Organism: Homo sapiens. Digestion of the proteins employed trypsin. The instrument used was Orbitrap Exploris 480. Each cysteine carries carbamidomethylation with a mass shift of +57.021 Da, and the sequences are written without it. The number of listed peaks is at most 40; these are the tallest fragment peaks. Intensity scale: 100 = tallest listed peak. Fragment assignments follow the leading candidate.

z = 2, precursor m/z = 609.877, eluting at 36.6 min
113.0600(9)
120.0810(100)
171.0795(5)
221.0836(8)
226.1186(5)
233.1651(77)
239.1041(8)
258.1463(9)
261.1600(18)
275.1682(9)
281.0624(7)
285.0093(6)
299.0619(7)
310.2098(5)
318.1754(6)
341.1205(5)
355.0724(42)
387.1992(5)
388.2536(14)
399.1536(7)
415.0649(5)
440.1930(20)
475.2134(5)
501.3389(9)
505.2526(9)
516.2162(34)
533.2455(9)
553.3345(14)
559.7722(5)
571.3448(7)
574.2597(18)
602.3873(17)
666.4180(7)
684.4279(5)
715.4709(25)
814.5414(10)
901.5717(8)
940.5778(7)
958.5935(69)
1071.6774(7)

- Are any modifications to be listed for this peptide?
  No modification to report.

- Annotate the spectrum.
  - immonium F, 120.08
- a2, 233.17
- y2-NH3, 258.15
- b2, 261.16
- y2, 275.17
- b4-H2O, 387.20
- y3, 388.25
- y4, 501.34
- y5, 602.39
- y6, 715.47
- y7, 814.54
- y8, 901.57
- y9-H2O, 940.58
- y9, 958.59
- y10, 1071.68

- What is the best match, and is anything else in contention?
  FLGSVLTLLQK
Match probability: 99%
Not ruled out: n/a

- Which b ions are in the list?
  b2.

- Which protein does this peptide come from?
  BPI fold-containing family B member 4 (BPIFB4, P59827), residues 426 to 436.

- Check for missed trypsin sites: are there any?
  The peptide contains none.